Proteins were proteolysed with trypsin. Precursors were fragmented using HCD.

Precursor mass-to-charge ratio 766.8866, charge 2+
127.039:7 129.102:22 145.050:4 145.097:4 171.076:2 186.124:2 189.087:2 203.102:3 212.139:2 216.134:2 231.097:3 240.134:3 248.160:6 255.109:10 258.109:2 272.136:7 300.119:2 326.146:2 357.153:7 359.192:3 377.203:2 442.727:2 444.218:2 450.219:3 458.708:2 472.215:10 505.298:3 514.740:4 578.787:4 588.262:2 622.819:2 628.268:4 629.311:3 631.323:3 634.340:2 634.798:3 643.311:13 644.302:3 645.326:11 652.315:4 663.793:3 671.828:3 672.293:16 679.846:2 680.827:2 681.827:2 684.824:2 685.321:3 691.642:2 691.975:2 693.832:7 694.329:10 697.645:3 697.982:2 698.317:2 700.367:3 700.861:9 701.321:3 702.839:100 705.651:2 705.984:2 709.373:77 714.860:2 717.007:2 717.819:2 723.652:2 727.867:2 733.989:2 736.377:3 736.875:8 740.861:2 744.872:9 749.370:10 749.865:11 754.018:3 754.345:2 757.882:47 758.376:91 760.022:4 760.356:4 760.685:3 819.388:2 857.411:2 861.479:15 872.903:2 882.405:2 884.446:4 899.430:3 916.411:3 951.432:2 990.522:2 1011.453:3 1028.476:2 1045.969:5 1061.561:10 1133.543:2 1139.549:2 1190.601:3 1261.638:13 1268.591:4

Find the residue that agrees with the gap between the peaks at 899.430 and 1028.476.
The observed gap, 129.046, agrees with the residue mass of glutamate (E), 129.043.

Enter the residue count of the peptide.
Number of residues: 13.

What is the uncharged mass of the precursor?
Applying (m/z − 1.00728) × 2 yields 1531.759 Da.

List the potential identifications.
1. DRAEAEAREKETK [almost certain, 99%]

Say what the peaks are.
248.160: y2 | 377.203: y3 | 505.298: y4 | 634.340: y5 | 861.479: y7 | 990.522: y8 | 1061.561: y9 | 1190.601: y10 | 1261.638: y11 | 631.323: y11^2 | 709.373: y12^2 | 272.136: b2 | 472.215: b4 | 672.293: b6 | 899.430: b8 | 450.219: b8^2 | 1028.476: b9 | 514.740: b9^2 | 578.787: b10^2 | 643.311: b11^2 | 693.832: b12^2 | 129.102: y1-H2O | 359.192: y3-H2O | 700.367: y12-H2O^2 | 700.861: y12-NH3^2 | 255.109: b2-NH3 | 326.146: b3-NH3 | 882.405: b8-NH3 | 1011.453: b9-NH3 | 1139.549: b10-NH3 | 1268.591: b11-NH3 | 634.798: b11-NH3^2 | 684.824: b12-H2O^2 | 685.321: b12-NH3^2 | 444.218: a4 | 644.302: a6 | 757.882: precursor-H2O^2 | 758.376: precursor-NH3^2 | 203.102: int. ET-CO | 231.097: int. ET | 694.329: b12^2 13C

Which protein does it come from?
Myosin-10 (MYH10, P35580), residues 1472 to 1484; the same sequence is also encoded elsewhere (other genes: 2).

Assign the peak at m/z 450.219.
The signal at m/z 450.219 is annotated b8^2: the first 8 residues (DRAEAEAR), charge 2+.